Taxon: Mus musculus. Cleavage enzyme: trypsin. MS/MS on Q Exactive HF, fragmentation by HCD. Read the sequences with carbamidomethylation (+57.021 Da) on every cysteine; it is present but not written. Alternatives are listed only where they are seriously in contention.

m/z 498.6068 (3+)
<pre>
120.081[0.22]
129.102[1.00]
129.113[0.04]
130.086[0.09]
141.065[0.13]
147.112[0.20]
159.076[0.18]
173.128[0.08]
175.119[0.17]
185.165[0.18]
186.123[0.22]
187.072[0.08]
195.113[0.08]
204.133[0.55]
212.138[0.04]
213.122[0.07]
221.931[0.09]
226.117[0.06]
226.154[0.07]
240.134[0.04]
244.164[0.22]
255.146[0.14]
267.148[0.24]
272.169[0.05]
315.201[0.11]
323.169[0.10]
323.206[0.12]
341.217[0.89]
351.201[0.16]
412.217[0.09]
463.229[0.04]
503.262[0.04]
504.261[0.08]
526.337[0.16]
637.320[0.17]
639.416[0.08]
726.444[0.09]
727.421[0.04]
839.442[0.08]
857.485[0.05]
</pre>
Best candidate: GEKPPQMSLGKPPK (confidence 99%)
Formula: C66H112N18O19S; Precursor mass error: -5.8 ppm; Matched intensity: 52%; Backbone bonds with an ion: 9 of 13; From protein: BCLAF1 and THRAP3 family member 3 (Bclaf3, A2AG58); Species: Mus musculus; Observed mass: 1492.799 Da; Residues the ladder does not order: G1-E2, K3-P4, P5-Q6, G10-K11
Ion assignments: {"129.102": "y1-H2O", "130.086": "y1-NH3", "147.112": "y1", "159.076": "a2", "187.072": "b2", "226.154": "y2-H2O", "244.164": "y2", "323.169": "internal-PPQ", "323.206": "y3-H2O", "341.217": "y3", "412.217": "b4", "526.337": "y5", "639.416": "y6", "726.444": "y7", "857.485": "y8"}